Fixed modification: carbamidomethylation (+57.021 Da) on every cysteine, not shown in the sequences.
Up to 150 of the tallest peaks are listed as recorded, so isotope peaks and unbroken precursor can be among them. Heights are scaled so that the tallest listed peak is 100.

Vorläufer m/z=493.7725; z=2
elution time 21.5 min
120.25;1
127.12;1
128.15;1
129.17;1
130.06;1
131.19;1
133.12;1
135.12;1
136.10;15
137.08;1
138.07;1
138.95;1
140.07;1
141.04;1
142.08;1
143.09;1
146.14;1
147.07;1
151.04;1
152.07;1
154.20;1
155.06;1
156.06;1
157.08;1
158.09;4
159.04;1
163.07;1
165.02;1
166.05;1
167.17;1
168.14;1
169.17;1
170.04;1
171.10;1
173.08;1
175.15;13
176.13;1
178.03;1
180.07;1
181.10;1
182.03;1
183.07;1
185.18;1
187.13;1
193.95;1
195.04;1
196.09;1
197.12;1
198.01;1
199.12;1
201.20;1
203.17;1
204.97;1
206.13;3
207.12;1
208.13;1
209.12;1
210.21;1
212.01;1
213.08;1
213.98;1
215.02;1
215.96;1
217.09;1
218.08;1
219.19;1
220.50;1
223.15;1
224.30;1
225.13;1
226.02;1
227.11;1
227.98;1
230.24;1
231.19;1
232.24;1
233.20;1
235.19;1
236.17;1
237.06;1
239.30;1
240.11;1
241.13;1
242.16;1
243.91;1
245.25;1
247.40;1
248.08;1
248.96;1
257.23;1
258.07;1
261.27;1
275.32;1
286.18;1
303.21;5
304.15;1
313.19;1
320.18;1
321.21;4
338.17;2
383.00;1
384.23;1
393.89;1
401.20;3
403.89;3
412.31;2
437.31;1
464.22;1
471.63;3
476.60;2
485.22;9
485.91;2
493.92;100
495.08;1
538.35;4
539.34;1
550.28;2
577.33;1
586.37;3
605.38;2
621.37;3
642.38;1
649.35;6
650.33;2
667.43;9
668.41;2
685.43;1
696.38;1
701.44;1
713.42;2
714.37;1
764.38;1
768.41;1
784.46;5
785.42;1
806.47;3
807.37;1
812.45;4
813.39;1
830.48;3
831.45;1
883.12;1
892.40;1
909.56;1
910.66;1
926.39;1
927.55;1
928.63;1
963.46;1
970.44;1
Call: REDLQAVR - very high
Elemental formula: C40H71N15O14; Monoisotopic mass: 985.5305 Da; Intensity explained: 21%; Cleavages seen: 6 of 7; Protein's organism: Mycolicibacterium smegmatis; Measured neutral mass: 985.530 Da; Residues whose order the peaks leave open: L4-Q5
Annotation:
129.17  a1+
157.08  y1-H2O+
158.09  y1-NH3+
175.15  y1+
257.23  y2-NH3+
286.18  b2+
401.20  b3+
485.22  parent-H2O++
586.37  y5+
642.38  b5+
685.43  a6+
696.38  b6-NH3+
701.44  y6+
713.42  b6+
714.37  b6+ iso1
784.46  a7+
812.45  b7+
813.39  b7+ iso1
830.48  y7+
831.45  y7+ iso1

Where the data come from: Sampled organism(s): Mycolicibacterium smegmatis. Sample details: material: whole cells; medium: Middlebrook 7H9; time: mid-exponential phase (OD600 0.8); genotype: nagA deletion mutant. Protease for the digest: trypsin. The mass spectrometer was Orbitrap Fusion. Fragment masses are of low resolution, good to about 0.5 m/z.